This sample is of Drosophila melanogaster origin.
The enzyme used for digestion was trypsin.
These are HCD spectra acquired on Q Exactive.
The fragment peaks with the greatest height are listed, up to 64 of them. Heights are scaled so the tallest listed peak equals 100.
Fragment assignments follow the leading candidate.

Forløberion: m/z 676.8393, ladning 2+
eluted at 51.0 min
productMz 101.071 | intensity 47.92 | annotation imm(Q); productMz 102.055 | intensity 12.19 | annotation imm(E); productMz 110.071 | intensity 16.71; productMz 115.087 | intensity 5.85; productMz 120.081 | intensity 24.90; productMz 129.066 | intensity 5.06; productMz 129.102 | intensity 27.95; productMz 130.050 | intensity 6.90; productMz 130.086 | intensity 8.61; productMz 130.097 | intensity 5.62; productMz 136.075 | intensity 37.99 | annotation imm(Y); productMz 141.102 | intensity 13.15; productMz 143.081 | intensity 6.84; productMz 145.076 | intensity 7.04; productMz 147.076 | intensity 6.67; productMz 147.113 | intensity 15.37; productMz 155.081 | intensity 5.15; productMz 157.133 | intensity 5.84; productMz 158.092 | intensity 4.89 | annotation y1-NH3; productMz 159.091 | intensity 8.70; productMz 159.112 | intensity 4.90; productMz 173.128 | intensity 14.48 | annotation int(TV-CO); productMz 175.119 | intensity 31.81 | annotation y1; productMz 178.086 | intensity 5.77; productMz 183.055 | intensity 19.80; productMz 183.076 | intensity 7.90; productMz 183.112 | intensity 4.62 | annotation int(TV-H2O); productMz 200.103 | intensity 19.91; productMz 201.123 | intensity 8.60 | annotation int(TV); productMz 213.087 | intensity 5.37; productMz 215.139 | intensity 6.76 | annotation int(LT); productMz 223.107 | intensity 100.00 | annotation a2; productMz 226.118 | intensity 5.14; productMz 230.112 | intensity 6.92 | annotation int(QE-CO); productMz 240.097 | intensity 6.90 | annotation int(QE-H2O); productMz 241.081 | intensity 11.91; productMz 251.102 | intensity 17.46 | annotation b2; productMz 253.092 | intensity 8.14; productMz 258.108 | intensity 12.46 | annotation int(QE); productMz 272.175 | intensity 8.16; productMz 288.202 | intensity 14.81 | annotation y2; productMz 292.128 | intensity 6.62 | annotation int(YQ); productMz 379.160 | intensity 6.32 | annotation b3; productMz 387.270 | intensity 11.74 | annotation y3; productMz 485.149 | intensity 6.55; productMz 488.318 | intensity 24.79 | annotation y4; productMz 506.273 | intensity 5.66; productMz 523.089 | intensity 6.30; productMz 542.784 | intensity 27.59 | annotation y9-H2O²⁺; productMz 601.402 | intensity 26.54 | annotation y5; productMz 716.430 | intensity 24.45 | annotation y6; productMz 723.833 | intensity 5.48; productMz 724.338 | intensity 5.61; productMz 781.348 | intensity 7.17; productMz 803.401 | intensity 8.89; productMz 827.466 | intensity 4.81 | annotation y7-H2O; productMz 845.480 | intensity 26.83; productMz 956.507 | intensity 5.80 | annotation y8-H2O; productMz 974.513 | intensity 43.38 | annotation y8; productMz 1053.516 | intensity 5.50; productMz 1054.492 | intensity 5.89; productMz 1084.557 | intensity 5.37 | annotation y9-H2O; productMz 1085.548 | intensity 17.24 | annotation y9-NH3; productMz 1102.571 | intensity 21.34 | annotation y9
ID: SYQEEDLTVLR
Assignment confidence: 99%
Formula: C58H93N15O22; Calculated monoisotopic mass: 1351.6620 Da; Precursor mass error: +1.5 ppm; Intensity explained: 61%; Peptide ends: one end was not made by the enzyme; Order not fixed by the main ion series: S1-Y2